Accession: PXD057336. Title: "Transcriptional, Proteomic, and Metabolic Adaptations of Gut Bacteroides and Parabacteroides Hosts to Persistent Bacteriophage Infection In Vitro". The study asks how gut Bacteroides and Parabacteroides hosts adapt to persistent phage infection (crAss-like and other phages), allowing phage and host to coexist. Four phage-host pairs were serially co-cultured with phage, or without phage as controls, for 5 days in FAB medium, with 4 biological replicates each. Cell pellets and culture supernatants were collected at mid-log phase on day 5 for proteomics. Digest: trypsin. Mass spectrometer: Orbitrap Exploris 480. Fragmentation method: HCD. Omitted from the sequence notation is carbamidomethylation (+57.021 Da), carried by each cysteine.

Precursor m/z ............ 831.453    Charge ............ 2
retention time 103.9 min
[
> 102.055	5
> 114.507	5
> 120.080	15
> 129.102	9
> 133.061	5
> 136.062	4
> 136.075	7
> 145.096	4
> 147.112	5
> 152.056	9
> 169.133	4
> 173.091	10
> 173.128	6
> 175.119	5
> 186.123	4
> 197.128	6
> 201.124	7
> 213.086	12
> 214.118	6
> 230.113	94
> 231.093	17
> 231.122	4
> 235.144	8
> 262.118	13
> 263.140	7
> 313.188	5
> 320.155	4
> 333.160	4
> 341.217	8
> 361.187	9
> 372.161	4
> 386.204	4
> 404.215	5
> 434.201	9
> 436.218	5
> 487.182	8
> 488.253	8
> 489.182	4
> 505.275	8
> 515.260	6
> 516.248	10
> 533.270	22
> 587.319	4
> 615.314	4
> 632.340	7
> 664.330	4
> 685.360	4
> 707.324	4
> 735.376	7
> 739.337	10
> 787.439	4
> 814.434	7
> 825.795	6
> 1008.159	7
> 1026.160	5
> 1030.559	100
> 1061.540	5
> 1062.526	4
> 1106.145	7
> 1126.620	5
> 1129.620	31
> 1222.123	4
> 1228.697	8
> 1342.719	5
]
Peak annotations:
147.112  y1
436.218  y4
664.330  y6
735.376  y7
1030.559  y10
1129.620  y11
1228.697  y12
1342.719  y13
173.091  b2
320.155  b3
434.201  b4
533.270  b5
632.340  b6
129.102  y1-H2O
515.260  b5-H2O
516.248  b5-NH3
615.314  b6-NH3
145.096  a2
505.275  a5
169.133  internal VP-CO
173.128  internal VT-CO
186.123  internal NV-CO
197.128  internal VP
201.124  internal VT
214.118  internal NV
262.118  internal FN
313.188  internal NVV
361.187  internal FNV
102.055  E immonium
120.080  F immonium
Match: TAFNVVPVVAEVTGMK (very high)
Formula: C75H124N18O22S
Intensity explained: 53%
Cleavages seen: 9 of 15
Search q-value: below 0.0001
Observed mass: 1660.891 Da
Order taken from the database: T1-A2, P7-V9, E11-V12, T13-M15